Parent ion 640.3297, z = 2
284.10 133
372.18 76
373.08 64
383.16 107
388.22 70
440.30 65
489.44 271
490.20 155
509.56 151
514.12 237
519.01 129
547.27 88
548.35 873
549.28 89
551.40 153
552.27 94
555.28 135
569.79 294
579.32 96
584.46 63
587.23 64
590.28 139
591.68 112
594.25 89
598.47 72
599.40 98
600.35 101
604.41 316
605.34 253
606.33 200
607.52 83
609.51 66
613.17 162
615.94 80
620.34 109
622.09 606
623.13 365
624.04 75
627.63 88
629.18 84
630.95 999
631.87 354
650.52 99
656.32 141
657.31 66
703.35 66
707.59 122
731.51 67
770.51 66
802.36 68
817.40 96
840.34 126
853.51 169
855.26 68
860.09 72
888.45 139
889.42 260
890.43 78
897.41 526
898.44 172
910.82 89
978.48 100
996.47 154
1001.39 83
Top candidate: GLLVGGFSEDASK (99%)
Modifications: none
Molecular formula: C56H90N14O20
Intensity explained: 25%
Bond coverage: 5 of 12
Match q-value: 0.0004
Neutral mass: 1278.645 Da
Order taken from the database: G1-L2, G6-S8, E9-K13
Fragment ions: b3 (284.10), b4 (383.16), b5 (440.30), y11^2+ (555.28), precursor-H2O^2+ (630.95), a8 (703.35), b8 (731.51), y8 (840.34), y9 (897.41), y9 13C (898.44), y10-H2O (978.48), y10 (996.47)

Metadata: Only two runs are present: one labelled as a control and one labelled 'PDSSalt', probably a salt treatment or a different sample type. The proteins underwent trypsin digestion. How were the ions fragmented? By CID. MS2 resolution: low (0.5 m/z tolerance).